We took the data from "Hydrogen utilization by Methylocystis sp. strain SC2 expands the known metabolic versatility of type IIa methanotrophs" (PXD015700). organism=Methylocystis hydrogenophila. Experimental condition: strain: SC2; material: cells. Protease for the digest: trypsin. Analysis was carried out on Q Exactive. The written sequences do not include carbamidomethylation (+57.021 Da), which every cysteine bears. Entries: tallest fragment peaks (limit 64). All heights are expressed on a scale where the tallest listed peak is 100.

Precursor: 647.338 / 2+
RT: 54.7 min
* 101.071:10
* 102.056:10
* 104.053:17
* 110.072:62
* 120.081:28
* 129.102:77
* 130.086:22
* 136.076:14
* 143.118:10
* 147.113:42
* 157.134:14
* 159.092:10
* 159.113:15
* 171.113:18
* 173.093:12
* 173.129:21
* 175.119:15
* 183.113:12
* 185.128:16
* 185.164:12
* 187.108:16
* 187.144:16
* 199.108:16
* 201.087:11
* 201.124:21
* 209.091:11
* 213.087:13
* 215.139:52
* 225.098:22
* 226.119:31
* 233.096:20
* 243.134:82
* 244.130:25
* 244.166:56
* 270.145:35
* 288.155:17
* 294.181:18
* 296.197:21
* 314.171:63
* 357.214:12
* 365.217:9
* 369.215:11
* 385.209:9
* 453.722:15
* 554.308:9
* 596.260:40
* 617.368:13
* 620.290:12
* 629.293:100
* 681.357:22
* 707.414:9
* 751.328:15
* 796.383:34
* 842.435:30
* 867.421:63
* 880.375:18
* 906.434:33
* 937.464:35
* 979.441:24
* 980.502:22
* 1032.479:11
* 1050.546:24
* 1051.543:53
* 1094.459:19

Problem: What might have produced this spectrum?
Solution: DKIDDTVNVFK (very high, 99%)

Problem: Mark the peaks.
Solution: 129.10 y1-H2O, 147.11 y1, 937.46 y8, 226.12 b2-H2O, 120.08 Imm-F, 244.13 b2, 1050.55 y9, 130.09 y1-NH3, 294.18 y2, 357.21 b3, 707.41 y6

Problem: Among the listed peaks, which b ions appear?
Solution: b2 and b3.